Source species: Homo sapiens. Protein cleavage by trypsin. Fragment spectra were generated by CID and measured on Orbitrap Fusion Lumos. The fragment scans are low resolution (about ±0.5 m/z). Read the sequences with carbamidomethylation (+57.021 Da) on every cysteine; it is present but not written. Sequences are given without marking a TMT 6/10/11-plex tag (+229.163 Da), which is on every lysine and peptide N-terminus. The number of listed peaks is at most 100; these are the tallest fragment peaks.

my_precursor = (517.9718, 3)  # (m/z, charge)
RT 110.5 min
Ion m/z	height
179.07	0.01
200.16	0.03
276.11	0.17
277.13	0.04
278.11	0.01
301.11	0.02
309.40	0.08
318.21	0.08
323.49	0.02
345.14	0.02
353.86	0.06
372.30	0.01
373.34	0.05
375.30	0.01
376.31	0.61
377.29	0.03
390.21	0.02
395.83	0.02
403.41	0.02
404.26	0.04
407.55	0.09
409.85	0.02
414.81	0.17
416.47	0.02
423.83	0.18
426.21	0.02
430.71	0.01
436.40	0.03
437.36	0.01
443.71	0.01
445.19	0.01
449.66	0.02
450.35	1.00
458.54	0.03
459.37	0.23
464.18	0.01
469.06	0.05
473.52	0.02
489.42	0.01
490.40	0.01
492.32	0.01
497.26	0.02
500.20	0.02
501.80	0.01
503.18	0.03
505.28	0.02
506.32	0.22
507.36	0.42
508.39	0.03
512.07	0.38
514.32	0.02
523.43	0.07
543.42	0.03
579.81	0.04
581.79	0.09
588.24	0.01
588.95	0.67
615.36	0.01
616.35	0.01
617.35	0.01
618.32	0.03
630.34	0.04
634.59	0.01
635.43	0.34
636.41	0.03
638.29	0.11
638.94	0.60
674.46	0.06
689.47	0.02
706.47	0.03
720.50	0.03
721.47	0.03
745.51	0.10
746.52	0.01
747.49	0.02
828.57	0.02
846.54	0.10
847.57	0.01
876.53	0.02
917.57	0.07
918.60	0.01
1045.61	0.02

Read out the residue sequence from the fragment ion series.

Precursor m/z 517.9718, charge 3+, neutral mass 1550.894 Da.

y series read C-terminus first; origin at water plus a proton (19.018):
y1 376.31: +357.29 = K(+229.16)
y2 507.36: +131.05 = M
y3 635.43: +128.07 = Q
y4 706.47: +71.04 = A
Difference between MH+ and the last y ion: 845.43 = a gap, not read here

b series, N-terminal end first, starting from the mass of a proton (1.007):
b? 543.42: +542.41 = a gap, not read here
b? 674.46: +131.04 = M
b? 745.51: +71.05 = A
b? 846.54: +101.03 = T
b? 917.57: +71.03 = A
b? 1045.61: +128.04 = Q
Whole peptide (MH+, less water) minus the last b ion: 488.28 = a gap that fits K(+229.16) + M (order open)

Sequence with mass gaps: [542.41 Da]MATAQMK.

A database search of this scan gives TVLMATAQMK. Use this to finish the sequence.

542.41 = [TMT6plex]-TVL (calculated 542.363)
Whole peptide: calculated 1550.893 Da, measured 1550.894.

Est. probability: 99%
Labelled peaks: y1 +K (376.31); y2 +M (507.36); y3 +Q (635.43); y3²⁺ (318.21); y4 +A (706.47); y4²⁺ (353.86); y5²⁺ +T (404.26); b3 +TVL (543.42); b4 +M (674.46); b5 +A (745.51); b5²⁺ (373.34); b6 +T (846.54); b6²⁺ (423.83); b7 +A (917.57); b7²⁺ (459.37); b8 +Q (1045.61); b8²⁺ (523.43); b9²⁺ +M (588.95); b6-H2O (828.57); b6-H2O²⁺ (414.81); b7-H2O²⁺ (450.35); b9-H2O²⁺ (579.81); parent-H2O³⁺ (512.07); y1+i (377.29); y2+i (508.39); y3+i (636.41); b5+i (746.52); b6+i (847.57); b7+i (918.60)